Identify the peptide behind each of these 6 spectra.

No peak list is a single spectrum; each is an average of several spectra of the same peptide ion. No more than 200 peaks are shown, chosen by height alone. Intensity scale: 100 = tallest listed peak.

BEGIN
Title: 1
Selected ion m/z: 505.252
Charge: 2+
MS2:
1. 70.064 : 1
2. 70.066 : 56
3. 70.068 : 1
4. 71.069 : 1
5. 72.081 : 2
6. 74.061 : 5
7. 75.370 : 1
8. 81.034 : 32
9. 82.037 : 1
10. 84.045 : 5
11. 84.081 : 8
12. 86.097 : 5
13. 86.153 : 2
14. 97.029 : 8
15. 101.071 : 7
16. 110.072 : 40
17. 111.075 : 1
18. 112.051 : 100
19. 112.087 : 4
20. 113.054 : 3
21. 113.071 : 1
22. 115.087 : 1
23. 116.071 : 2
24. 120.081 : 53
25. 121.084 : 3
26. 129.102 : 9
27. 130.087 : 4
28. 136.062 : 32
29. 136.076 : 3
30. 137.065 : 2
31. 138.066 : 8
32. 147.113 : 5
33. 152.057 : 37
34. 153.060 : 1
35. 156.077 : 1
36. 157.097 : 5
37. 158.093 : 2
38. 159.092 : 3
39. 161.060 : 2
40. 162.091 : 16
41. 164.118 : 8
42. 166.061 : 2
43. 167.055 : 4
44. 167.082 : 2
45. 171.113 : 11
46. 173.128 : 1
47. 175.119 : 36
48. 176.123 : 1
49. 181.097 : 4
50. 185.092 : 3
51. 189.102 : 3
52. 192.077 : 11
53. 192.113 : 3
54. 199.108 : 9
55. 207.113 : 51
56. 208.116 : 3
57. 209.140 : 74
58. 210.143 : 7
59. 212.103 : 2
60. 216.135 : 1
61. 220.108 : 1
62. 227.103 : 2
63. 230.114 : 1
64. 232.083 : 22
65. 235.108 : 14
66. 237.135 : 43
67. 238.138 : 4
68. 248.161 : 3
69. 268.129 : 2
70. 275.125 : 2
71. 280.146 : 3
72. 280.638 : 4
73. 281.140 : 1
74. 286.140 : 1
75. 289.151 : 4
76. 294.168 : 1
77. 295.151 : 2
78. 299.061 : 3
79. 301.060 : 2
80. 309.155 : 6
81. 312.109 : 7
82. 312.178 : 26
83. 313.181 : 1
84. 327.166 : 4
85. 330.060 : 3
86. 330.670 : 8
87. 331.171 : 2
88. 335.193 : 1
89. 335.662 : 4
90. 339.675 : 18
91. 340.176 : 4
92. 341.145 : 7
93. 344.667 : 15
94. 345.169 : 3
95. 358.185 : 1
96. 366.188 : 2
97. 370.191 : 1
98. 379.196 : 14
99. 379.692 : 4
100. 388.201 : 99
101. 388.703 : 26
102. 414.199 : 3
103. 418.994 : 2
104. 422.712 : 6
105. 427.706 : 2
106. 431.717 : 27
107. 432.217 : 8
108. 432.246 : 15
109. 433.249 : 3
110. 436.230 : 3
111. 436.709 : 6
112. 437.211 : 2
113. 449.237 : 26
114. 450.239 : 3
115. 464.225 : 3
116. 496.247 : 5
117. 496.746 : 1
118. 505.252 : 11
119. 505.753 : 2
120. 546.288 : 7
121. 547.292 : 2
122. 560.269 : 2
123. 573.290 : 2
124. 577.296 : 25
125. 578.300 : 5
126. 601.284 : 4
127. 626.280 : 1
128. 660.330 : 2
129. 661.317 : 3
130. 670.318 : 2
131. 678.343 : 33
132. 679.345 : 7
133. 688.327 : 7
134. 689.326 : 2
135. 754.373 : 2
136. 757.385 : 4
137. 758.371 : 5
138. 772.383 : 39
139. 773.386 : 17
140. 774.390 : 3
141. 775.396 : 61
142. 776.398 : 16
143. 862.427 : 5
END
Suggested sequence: FSPTQHHR, 99%
Explained intensity: 56%; Order not shown by the fragments: none
Peak identities: [(70.066, "imm P"), (71.069, "imm P iso1"), (74.061, "imm T"), (84.045, "imm Q-NH3"), (101.071, "imm Q"), (110.072, "imm H"), (111.075, "imm H iso1"), (112.087, "imm R-NH3"), (120.081, "imm F"), (121.084, "imm F iso1"), (157.097, "internal SP-CO"), (158.093, "y1-NH3"), (167.082, "internal SP-H2O"), (171.113, "internal PT-CO"), (175.119, "y1"), (176.123, "y1 iso1"), (181.097, "internal PT-H2O"), (185.092, "internal SP"), (199.108, "internal PT"), (207.113, "a2"), (208.116, "a2 iso1"), (212.103, "internal TQ-H2O"), (230.114, "internal TQ"), (235.108, "b2"), (268.129, "internal SPT-H2O"), (275.125, "internal HH"), (280.638, "y4-NH3(2+)"), (281.140, "y4-NH3(2+) iso1"), (286.140, "internal SPT"), (289.151, "y4(2+)"), (294.168, "y2-H2O"), (295.151, "y2-NH3"), (309.155, "internal PTQ-H2O"), (312.178, "y2"), (313.181, "y2 iso1"), (327.166, "internal PTQ"), (330.670, "y5-H2O(2+)"), (331.171, "y5-H2O(2+) iso1"), (339.675, "y5(2+)"), (340.176, "y5(2+) iso1"), (379.196, "y6-H2O(2+)"), (379.692, "y6-NH3(2+)"), (388.201, "y6(2+)"), (388.703, "y6(2+) iso1"), (414.199, "internal SPTQ"), (422.712, "y7-H2O(2+)"), (431.717, "y7(2+)"), (432.217, "y7(2+) iso1"), (449.237, "y3"), (450.239, "y3 iso1"), (464.225, "internal PTQH"), (496.247, "precursor-H2O(2+)"), (496.746, "precursor-H2O(2+) iso1"), (505.252, "precursor(2+)"), (505.753, "precursor(2+) iso1"), (560.269, "y4-NH3"), (577.296, "y4"), (578.300, "y4 iso1"), (601.284, "internal PTQHH"), (660.330, "y5-H2O"), (661.317, "y5-NH3"), (678.343, "y5"), (679.345, "y5 iso1"), (757.385, "y6-H2O"), (758.371, "y6-NH3"), (775.396, "y6"), (776.398, "y6 iso1"), (862.427, "y7")]

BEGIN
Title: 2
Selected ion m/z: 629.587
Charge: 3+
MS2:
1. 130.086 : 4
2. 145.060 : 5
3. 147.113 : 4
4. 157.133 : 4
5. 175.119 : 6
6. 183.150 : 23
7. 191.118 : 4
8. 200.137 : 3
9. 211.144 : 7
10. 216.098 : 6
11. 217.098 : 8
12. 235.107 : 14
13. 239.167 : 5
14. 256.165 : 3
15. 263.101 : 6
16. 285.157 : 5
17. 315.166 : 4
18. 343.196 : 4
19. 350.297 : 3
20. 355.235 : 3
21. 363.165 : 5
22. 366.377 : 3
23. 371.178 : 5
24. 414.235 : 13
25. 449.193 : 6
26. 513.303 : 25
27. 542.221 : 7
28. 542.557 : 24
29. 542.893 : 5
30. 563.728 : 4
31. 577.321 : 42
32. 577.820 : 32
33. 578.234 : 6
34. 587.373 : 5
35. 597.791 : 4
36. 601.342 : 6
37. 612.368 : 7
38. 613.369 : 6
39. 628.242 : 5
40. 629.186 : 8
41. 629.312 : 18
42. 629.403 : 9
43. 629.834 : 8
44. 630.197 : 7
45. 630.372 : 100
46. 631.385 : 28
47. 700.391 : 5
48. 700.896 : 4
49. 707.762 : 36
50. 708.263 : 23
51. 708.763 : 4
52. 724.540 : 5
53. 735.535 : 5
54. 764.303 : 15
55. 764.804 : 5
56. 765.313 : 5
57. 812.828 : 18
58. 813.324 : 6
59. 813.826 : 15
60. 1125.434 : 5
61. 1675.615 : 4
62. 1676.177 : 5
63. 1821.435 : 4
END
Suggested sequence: FDPLC[Carbamidomethyl]EGC[Carbamidomethyl]DSKENC[Carbamidomethyl]R, 99%
Explained intensity: 25%; Order not shown by the fragments: F1-D2, C5-E6, G7-K11, N13-C14
Peak identities: [(175.119, "y1"), (235.107, "a2"), (263.101, "b2"), (371.178, "internal PLC[Carbamidomethyl]"), (449.193, "y3"), (542.221, "y13(3+)"), (578.234, "y4"), (707.762, "y11(2+)"), (708.263, "y11(2+) iso1"), (708.763, "y11(2+) iso2"), (764.303, "y12(2+)"), (764.804, "y12(2+) iso1"), (765.313, "y12(2+) iso2"), (812.828, "y13(2+)"), (813.324, "y13(2+) iso1"), (1125.434, "y9")]

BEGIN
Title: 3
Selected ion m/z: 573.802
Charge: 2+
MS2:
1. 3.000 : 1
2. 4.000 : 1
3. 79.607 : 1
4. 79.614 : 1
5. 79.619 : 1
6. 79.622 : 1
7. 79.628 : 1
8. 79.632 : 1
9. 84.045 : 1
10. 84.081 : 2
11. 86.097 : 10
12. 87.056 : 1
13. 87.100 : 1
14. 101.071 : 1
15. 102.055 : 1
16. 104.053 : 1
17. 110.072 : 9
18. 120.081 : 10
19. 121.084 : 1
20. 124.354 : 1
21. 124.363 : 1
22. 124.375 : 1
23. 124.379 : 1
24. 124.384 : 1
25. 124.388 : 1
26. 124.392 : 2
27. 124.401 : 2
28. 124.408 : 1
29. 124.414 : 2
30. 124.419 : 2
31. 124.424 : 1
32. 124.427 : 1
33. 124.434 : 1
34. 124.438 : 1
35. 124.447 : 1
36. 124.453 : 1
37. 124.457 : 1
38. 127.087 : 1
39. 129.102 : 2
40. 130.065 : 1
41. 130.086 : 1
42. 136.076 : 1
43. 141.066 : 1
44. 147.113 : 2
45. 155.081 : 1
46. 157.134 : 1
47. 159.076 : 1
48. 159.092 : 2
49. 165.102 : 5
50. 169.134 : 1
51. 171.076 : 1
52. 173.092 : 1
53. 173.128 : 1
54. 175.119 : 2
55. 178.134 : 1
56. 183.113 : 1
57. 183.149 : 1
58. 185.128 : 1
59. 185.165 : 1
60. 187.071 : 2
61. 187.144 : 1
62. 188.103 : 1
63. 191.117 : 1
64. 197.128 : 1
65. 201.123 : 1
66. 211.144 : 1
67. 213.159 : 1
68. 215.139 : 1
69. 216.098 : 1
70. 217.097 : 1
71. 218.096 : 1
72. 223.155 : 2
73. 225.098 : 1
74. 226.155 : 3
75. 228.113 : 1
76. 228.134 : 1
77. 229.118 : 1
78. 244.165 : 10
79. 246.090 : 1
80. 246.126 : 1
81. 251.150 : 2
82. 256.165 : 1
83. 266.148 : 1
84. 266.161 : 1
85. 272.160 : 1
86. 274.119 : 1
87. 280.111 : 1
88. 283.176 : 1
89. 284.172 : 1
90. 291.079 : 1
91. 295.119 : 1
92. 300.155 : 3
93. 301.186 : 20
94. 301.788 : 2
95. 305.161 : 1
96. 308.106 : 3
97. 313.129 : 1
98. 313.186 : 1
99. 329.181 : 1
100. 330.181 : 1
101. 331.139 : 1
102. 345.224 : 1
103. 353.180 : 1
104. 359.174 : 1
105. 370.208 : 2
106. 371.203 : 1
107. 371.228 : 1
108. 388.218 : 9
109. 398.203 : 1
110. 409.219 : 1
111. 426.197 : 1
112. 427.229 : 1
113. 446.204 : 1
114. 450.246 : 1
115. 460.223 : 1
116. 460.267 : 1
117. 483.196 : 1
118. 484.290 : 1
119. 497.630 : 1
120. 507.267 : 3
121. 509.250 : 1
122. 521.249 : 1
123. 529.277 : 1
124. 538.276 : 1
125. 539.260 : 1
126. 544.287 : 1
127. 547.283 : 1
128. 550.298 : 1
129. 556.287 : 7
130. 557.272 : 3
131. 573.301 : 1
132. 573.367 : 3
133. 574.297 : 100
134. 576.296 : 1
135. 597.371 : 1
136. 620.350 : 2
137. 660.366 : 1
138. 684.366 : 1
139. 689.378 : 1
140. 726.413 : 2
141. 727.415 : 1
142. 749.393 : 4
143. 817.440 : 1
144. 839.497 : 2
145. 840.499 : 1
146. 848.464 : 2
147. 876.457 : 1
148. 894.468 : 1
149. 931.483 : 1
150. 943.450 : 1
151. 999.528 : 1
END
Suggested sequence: FC[Carbamidomethyl]LELLSHK, 99%
Explained intensity: 16%; Order not shown by the fragments: none
Peak identities: [(84.045, "imm E-H2O"), (84.081, "imm K-NH3"), (86.097, "imm L/I"), (87.100, "imm L/I iso1"), (102.055, "imm E"), (110.072, "imm H"), (120.081, "imm F"), (121.084, "imm F iso1"), (129.102, "y1-H2O"), (130.086, "y1-NH3"), (147.113, "y1"), (266.161, "y2-H2O"), (280.111, "a2"), (284.172, "y2"), (308.106, "b2"), (371.203, "y3"), (484.290, "y4"), (597.371, "y5"), (726.413, "y6"), (727.415, "y6 iso1"), (839.497, "y7"), (840.499, "y7 iso1"), (999.528, "y8")]

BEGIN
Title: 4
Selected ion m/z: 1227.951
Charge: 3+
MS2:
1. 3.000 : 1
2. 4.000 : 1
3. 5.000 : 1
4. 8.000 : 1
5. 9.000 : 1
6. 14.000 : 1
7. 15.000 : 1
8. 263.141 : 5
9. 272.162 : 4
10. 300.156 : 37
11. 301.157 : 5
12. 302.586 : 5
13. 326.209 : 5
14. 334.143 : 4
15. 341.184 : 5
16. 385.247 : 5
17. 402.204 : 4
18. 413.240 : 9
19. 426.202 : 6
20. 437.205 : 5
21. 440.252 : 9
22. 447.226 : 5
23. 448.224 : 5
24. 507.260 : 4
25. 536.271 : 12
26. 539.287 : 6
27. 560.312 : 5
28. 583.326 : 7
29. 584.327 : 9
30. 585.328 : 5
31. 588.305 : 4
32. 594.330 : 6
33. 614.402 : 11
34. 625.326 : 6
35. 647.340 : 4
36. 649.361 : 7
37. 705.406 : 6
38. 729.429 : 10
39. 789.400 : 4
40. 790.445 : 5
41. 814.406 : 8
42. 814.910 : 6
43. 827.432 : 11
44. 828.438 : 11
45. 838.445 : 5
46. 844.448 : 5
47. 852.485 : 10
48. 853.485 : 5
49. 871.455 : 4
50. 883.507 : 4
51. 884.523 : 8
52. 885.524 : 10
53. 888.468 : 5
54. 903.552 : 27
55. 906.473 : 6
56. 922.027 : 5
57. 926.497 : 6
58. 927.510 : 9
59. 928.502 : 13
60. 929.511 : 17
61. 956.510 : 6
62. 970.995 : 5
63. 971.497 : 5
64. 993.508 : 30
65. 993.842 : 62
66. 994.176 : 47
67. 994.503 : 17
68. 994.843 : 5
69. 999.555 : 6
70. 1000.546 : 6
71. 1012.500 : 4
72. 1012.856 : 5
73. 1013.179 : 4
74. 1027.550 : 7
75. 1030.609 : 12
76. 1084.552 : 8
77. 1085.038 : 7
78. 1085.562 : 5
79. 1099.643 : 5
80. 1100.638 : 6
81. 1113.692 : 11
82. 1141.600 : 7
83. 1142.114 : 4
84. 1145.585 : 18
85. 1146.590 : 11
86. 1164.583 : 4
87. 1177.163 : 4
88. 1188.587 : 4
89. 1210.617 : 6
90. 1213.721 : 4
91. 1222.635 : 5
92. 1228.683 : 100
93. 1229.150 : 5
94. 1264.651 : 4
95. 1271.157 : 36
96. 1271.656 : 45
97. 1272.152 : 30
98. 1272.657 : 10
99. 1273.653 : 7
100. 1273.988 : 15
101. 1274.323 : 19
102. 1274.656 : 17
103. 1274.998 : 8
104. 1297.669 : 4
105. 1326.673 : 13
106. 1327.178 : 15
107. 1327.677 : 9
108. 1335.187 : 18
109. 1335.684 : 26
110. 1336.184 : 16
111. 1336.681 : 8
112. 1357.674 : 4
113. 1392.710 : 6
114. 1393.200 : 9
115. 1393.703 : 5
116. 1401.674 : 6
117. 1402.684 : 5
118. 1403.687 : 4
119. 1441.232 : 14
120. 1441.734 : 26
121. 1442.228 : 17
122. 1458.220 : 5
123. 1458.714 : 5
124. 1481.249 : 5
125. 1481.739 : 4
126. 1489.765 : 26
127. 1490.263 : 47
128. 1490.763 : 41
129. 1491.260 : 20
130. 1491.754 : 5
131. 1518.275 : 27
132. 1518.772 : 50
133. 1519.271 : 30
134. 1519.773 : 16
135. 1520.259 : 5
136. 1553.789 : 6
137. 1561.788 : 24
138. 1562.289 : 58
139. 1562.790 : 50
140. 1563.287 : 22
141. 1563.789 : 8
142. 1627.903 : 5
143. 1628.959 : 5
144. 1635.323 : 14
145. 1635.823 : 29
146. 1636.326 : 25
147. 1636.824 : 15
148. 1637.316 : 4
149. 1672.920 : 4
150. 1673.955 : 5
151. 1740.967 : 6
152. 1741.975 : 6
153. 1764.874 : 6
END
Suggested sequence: GELLFSGPPDQPYLNIEAIRNPDATEDDVIAGVR, 99%
Explained intensity: 57%; Order not shown by the fragments: G1-L3, A18-I19, R20-N21, P22-D23, A24-E26, V29-R34
Peak identities: [(272.162, "a3"), (300.156, "b3"), (301.157, "b3 iso1"), (385.247, "a4"), (413.240, "b4"), (560.312, "b5"), (614.402, "y6"), (647.340, "b6"), (729.429, "y7"), (814.406, "y15(2+)"), (814.910, "y15(2+) iso1"), (827.432, "y8-NH3"), (828.438, "y8-NH3 iso1"), (844.448, "y8"), (906.473, "y17(2+)"), (970.995, "y18(2+)"), (971.497, "y18(2+) iso1"), (1027.550, "y19(2+)"), (1084.552, "y20(2+)"), (1085.038, "y20(2+) iso1"), (1145.585, "y11"), (1146.590, "y11 iso1"), (1222.635, "y22(2+)"), (1271.157, "y23(2+)"), (1271.656, "y23(2+) iso1"), (1272.152, "y23(2+) iso2"), (1272.657, "y23(2+) iso3"), (1326.673, "y24-NH3(2+)"), (1327.178, "y24-NH3(2+) iso1"), (1327.677, "y24-NH3(2+) iso2"), (1335.187, "y24(2+)"), (1335.684, "y24(2+) iso1"), (1336.184, "y24(2+) iso2"), (1336.681, "y24(2+) iso3"), (1357.674, "y13"), (1392.710, "y25(2+)"), (1393.200, "y25(2+) iso1"), (1393.703, "y25(2+) iso2"), (1401.674, "b13"), (1402.684, "b13 iso1"), (1403.687, "b13 iso2"), (1441.232, "y26(2+)"), (1441.734, "y26(2+) iso1"), (1442.228, "y26(2+) iso2"), (1481.249, "y27-NH3(2+)"), (1481.739, "y27-NH3(2+) iso1"), (1489.765, "y27(2+)"), (1490.263, "y27(2+) iso1"), (1490.763, "y27(2+) iso2"), (1491.260, "y27(2+) iso3"), (1518.275, "y28(2+)"), (1518.772, "y28(2+) iso1"), (1519.271, "y28(2+) iso2"), (1519.773, "y28(2+) iso3"), (1561.788, "y29(2+)"), (1562.289, "y29(2+) iso1"), (1562.790, "y29(2+) iso2"), (1563.287, "y29(2+) iso3"), (1635.323, "y30(2+)"), (1635.823, "y30(2+) iso1"), (1636.326, "y30(2+) iso2"), (1636.824, "y30(2+) iso3")]

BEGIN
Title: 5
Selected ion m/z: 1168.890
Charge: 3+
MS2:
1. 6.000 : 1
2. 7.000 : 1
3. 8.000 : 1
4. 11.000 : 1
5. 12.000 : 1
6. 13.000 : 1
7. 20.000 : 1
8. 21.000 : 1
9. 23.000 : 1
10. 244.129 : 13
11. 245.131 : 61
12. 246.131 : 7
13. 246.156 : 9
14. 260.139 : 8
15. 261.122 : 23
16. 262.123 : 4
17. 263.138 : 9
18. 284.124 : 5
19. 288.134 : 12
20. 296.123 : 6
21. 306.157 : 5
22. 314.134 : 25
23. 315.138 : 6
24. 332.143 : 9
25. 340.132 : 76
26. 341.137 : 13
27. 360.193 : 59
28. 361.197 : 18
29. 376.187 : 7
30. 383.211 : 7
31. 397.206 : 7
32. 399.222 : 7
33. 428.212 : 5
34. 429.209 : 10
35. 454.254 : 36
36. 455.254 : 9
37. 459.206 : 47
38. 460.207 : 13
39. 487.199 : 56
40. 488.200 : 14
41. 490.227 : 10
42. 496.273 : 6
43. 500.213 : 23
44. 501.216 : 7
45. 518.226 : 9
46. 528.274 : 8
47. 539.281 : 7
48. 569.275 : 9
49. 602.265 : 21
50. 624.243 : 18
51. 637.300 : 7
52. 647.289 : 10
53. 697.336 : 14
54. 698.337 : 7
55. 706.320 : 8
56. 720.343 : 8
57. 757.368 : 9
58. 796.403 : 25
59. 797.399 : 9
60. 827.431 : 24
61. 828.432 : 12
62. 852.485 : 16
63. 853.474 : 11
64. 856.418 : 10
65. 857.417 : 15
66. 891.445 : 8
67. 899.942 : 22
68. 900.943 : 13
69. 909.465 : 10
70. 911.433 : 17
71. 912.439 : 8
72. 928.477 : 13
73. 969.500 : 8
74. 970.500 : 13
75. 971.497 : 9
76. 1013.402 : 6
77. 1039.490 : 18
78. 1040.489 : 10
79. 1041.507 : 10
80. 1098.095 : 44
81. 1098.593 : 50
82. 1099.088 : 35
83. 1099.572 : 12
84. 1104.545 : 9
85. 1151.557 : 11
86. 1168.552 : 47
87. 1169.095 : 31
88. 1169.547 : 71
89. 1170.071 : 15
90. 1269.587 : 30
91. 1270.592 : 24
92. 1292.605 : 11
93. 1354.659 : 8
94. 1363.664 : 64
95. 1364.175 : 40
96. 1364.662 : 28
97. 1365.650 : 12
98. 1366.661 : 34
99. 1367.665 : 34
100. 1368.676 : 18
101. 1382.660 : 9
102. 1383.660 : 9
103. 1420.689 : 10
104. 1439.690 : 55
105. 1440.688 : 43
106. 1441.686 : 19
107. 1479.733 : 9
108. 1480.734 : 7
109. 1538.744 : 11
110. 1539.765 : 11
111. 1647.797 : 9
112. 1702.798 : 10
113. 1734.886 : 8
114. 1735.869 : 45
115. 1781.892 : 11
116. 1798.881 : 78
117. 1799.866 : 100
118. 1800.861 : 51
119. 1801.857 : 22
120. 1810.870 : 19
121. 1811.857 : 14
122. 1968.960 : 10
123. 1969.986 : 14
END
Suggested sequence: ETTWFN[Deamidated]PGTTSLAEGLPYVGLTEQDVQDAHAR, 99%
Explained intensity: 40%; Order not shown by the fragments: E1-T3, N6-E14, G15-L16, P17-Y18, T22-E23, A31-R32
Peak identities: [(246.156, "y2"), (314.134, "b3-H2O"), (315.138, "b3-H2O iso1"), (332.143, "b3"), (360.193, "internal PYV"), (361.197, "internal PYV iso1"), (383.211, "y3"), (397.206, "internal EGLP"), (454.254, "y4"), (455.254, "y4 iso1"), (490.227, "a4"), (500.213, "b4-H2O"), (501.216, "b4-H2O iso1"), (518.226, "b4"), (569.275, "y5"), (647.289, "b5-H2O"), (697.336, "y6"), (698.337, "y6 iso1"), (720.343, "y13(2+)"), (796.403, "y7"), (797.399, "y7 iso1"), (891.445, "y16-NH3(2+)"), (899.942, "y16(2+)"), (911.433, "y8"), (912.439, "y8 iso1"), (1039.490, "y9"), (1040.489, "y9 iso1"), (1041.507, "y9 iso2"), (1269.587, "y11"), (1270.592, "y11 iso1"), (1354.659, "y26-NH3(2+)"), (1382.660, "y12"), (1383.660, "y12 iso1"), (1420.689, "y27(2+)"), (1439.690, "y13"), (1440.688, "y13 iso1"), (1441.686, "y13 iso2"), (1538.744, "y14"), (1539.765, "y14 iso1"), (1798.881, "y16"), (1799.866, "y16 iso1"), (1800.861, "y16 iso2"), (1801.857, "y16 iso3"), (1968.960, "y18"), (1969.986, "y18 iso1")]

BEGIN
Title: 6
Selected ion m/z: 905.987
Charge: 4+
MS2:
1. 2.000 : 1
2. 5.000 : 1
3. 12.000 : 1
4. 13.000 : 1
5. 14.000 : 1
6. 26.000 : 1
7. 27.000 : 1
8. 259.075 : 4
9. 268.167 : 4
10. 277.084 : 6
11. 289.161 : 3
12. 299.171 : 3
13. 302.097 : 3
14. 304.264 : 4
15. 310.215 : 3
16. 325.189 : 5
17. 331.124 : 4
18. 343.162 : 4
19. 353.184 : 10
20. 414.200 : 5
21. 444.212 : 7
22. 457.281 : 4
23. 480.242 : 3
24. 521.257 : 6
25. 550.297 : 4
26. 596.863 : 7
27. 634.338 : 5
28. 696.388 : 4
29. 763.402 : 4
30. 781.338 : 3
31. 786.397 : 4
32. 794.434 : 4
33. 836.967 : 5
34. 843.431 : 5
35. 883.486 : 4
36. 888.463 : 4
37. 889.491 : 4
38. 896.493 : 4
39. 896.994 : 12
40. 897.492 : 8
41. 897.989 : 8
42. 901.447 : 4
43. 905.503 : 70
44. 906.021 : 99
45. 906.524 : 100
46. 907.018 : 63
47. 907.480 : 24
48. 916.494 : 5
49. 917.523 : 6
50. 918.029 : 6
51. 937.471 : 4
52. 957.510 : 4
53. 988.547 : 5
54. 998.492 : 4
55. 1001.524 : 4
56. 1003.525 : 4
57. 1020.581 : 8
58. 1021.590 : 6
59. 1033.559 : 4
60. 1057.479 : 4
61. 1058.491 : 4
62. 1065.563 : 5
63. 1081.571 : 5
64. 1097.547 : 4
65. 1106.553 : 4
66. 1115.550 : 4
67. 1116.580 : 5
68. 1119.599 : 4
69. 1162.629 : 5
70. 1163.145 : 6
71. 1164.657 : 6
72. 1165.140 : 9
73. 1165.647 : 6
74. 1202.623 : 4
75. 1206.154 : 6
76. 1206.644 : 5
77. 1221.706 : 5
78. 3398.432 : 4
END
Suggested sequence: GGDIALGIGDEVLSPVM[Oxidation]FPVLHQLLGQTLITTDGK, 90%
Explained intensity: 10%; Order not shown by the fragments: G1-I4, L6-E11, P15-F18, P19-L25, G26-L29, T31-K35
Peak identities: [(343.162, "b4"), (414.200, "b5"), (521.257, "y5"), (634.338, "y6"), (917.523, "y17(2+)"), (918.029, "y17(2+) iso1"), (998.492, "b11"), (1033.559, "y10"), (1097.547, "b12"), (1162.629, "y21(2+)"), (1163.145, "y21(2+) iso1"), (1206.154, "y22(2+)"), (1206.644, "y22(2+) iso1")]

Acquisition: The biological source of the sample is Escherichia coli. Fragmented by HCD.